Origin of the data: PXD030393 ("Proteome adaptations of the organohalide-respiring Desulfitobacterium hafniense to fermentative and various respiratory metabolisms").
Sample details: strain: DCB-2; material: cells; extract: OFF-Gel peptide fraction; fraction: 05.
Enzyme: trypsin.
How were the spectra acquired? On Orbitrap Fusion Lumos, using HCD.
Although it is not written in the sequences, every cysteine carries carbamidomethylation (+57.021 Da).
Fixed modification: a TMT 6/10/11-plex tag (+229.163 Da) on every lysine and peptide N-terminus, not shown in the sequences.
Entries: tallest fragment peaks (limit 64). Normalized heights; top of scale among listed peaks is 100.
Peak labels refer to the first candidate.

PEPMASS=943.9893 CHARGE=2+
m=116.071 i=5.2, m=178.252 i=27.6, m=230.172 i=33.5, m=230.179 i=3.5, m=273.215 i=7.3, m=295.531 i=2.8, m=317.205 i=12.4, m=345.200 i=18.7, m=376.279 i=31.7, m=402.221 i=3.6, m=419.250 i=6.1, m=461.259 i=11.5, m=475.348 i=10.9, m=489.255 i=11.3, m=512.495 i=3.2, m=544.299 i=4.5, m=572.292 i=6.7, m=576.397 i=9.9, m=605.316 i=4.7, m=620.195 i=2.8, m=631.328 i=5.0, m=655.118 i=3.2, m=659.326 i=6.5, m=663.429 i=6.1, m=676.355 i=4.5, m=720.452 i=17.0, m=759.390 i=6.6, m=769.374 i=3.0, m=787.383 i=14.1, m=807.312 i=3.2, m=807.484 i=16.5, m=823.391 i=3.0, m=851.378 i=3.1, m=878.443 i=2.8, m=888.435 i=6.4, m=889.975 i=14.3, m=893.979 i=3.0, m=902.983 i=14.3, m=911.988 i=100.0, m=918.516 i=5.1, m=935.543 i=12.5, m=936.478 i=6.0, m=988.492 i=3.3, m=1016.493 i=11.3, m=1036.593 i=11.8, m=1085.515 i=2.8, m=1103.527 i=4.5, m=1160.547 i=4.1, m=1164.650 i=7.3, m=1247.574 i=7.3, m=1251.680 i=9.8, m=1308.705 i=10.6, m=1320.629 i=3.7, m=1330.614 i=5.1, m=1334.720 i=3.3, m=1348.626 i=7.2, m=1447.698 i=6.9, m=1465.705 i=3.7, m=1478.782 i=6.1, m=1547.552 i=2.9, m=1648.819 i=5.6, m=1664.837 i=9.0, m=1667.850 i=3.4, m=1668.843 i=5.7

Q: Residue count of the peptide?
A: 14 residues in total.

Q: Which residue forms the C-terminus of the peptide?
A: The residue is lysine (K).

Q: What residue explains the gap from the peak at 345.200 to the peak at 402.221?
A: Delta = 57.021; match: glycine (G) (residue mass 57.021).

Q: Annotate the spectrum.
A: 376.279 -> y1; 475.348 -> y2; 576.397 -> y3; 663.429 -> y4; 720.452 -> y5; 807.484 -> y6; 935.543 -> y7; 1036.593 -> y8; 1164.650 -> y9; 1251.680 -> y10; 345.200 -> b1; 402.221 -> b2; 489.255 -> b3; 851.378 -> b6; 918.516 -> y7-NH3; 1334.720 -> y11-CH4SO; 1478.782 -> y13-CH4SO; 572.292 -> b4-CH4SO; 659.326 -> b5-CH4SO; 787.383 -> b6-CH4SO; 888.435 -> b7-CH4SO; 1016.493 -> b8-CH4SO; 1103.527 -> b9-CH4SO; 1160.547 -> b10-CH4SO; 1247.574 -> b11-CH4SO; 1348.626 -> b12-CH4SO; 1447.698 -> b13-CH4SO; 317.205 -> a1; 461.259 -> a3; 823.391 -> a6; 911.988 -> precursor-CH4SO^2; 230.172 -> whole tag

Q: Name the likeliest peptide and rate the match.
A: DGSM(ox)SQTQSGSTVK [0.99]

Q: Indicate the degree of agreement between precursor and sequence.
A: From the calculated m/z, 943.9801, an error of +9.7 ppm follows.

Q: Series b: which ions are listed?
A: b1, b2, b3 and b6.

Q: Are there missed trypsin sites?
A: Missed sites: 0.